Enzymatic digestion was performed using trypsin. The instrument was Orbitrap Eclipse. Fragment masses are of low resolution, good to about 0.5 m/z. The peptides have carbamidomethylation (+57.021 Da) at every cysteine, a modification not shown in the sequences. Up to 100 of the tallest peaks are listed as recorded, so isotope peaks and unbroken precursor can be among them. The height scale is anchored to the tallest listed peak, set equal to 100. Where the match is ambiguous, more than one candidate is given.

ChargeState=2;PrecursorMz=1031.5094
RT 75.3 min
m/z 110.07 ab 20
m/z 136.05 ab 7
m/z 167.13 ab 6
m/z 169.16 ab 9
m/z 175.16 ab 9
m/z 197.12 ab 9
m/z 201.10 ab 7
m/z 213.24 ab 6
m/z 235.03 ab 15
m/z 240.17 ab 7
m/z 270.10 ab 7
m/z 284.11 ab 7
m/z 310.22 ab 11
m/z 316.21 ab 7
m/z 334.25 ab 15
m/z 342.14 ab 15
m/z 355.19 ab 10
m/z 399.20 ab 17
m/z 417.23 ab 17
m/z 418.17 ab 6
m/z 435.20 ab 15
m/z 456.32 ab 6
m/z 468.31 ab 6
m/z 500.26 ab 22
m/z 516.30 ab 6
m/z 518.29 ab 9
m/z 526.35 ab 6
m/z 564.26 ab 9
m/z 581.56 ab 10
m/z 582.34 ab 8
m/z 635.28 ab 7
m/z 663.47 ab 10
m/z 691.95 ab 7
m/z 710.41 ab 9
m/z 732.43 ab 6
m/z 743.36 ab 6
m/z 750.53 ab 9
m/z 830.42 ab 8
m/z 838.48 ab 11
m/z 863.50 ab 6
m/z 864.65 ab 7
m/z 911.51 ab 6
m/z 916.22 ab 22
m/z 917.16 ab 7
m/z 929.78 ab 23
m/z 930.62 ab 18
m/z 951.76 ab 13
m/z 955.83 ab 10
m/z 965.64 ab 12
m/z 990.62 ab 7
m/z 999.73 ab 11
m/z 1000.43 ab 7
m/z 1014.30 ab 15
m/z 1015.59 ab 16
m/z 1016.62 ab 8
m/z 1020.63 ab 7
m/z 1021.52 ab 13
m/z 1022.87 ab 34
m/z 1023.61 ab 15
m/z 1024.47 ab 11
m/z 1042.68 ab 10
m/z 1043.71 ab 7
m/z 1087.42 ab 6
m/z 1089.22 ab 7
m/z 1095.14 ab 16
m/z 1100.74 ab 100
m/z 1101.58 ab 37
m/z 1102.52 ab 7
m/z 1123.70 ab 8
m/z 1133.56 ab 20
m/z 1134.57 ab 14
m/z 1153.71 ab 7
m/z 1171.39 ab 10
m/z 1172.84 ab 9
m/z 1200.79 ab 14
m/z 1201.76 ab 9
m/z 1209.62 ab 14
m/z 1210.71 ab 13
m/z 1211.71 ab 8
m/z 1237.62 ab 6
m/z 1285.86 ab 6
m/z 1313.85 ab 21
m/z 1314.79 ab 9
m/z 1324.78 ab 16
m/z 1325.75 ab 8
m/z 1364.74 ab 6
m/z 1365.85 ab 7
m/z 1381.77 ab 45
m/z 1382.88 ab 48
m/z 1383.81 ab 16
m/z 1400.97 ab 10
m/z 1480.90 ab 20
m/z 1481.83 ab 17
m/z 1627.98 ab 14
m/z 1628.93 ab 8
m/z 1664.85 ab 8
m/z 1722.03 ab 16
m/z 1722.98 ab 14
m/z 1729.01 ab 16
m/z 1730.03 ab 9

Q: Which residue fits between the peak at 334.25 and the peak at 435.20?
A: Delta = 100.95; match: threonine (T) (residue mass 101.05).

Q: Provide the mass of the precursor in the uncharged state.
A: 2061.004 Da, found by subtracting 1.00728 from the m/z and multiplying the difference by 2.

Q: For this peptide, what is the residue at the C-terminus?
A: R, arginine.

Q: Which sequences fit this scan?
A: M[Oxidation]SVTFVGNSTAIQEMFKR (0.99)

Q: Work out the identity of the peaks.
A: y12 M+1 at 1382.88 | y12 at 1381.77 | precursor-H2O^2 at 1022.87 | y13 at 1480.90 | b4-H2O at 417.23 | b14 at 1481.83 | y11 at 1324.78 | y15 at 1729.01 | b3 at 334.25 | b4 at 435.20 | y14 at 1627.98 | y10 at 1210.71 | y7 at 951.76 | y6 at 838.48 | b6-H2O at 663.47 | y4 at 581.56 | y15 M+1 at 1730.03 | y5 at 710.41 | y1 at 175.16 | b5-H2O at 564.26 | y9 at 1123.70 | y10 M+1 at 1211.71 | y11 M+1 at 1325.75 | y14 M+1 at 1628.93 | b5 at 582.34 | b3-H2O at 316.21 | a9 at 911.51 | b4-H2O M+1 at 418.17 | y12-NH3 at 1364.74

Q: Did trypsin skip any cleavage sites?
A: Yes; the enzyme missed 1, after K17.

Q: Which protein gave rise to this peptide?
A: Tubulin beta chain (P10878), residues 363 to 380.

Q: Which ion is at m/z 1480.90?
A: m/z 1480.90: y13, the last 13 residues (VGNSTAIQEMFKR), charge 1+.

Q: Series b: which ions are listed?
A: b3, b4, b5 and b14.